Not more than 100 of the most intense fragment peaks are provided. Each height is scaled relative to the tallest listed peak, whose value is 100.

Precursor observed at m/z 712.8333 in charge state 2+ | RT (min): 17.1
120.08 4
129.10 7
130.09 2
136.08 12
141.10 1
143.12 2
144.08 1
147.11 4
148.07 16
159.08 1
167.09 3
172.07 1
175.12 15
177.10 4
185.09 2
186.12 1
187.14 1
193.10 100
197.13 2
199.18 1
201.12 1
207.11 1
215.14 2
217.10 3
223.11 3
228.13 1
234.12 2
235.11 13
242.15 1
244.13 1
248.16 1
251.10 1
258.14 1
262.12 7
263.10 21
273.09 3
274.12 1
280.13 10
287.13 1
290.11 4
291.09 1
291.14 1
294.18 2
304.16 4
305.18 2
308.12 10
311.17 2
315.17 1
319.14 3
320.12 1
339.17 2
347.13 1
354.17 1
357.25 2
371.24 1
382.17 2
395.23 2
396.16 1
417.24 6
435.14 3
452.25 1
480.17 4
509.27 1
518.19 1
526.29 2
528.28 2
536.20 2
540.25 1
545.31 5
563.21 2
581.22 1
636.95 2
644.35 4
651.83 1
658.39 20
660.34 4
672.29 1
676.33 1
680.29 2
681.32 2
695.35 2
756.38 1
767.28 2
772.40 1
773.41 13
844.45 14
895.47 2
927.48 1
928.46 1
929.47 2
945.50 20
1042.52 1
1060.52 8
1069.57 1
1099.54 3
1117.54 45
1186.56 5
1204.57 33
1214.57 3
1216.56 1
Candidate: (cam)-YSGDTADLQLER, probability 0.75
Precursor neutral mass: 1423.652 Da
Identified fragments: y1+ 175.12, y2+ 304.16, y3+ 417.24, y4+ 545.31, y5+ 658.39, y6+ 773.41, y7+ 844.45, y8+ 945.50, y9+ 1060.52, y10+ 1117.54, y11+ 1204.57, b2+ 308.12, b4+ 480.17, b5+ 581.22, b7+ 767.28, y2-NH3+ 287.13, y4-NH3+ 528.28, y6-NH3+ 756.38, y10-H2O+ 1099.54, y11-H2O+ 1186.56, b2-H2O+ 290.11, b3-H2O+ 347.13, b5-H2O+ 563.21, a1+ 193.10, a2+ 280.13, internal-LQ 242.15, immonium Y 136.08

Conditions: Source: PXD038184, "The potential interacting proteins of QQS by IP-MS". The sample under study is from Arabidopsis thaliana. Digest: trypsin. Fragmentation: HCD; instrument: LTQ.